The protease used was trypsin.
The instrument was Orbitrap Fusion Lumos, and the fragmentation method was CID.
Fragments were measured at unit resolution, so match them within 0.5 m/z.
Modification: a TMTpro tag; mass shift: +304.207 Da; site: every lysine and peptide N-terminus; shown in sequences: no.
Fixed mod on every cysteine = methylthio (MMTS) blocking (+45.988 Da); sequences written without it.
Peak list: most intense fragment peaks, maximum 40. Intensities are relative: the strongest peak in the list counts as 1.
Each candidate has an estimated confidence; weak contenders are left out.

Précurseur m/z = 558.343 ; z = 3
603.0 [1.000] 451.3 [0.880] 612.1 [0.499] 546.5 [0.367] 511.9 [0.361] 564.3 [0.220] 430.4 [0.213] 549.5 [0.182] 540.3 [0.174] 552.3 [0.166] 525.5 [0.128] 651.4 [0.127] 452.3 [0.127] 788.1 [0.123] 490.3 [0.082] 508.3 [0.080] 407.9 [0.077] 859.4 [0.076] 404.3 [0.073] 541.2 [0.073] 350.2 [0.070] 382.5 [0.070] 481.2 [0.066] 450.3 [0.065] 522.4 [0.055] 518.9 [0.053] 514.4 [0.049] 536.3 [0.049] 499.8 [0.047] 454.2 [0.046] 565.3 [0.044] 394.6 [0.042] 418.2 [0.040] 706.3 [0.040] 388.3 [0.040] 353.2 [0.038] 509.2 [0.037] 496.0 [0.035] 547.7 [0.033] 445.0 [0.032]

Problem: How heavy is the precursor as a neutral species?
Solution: It is 1672.007 Da, since (m/z − 1.00728) × 3 gives that value.

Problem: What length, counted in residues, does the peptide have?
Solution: The peptide is 10 residues long.

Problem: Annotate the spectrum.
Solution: 451.3: y1, 564.3: y2, 651.4: y3, 499.8: y6^2, 404.3: b1, 394.6: b5^2, 859.4: b6, 430.4: b6^2, 511.9: b7^2, 612.1: b9^2, 603.0: b9-H2O^2, 546.5: b8-H2O^2 or y2-H2O, 552.3: p-H2O^3, 452.3: y1 iso1, 565.3: y2 iso1

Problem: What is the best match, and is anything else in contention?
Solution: VPSSLAYSLK, probability 0.99

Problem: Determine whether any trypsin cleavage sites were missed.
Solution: No.

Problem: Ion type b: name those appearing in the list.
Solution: b1, b5, b6, b7 and b9.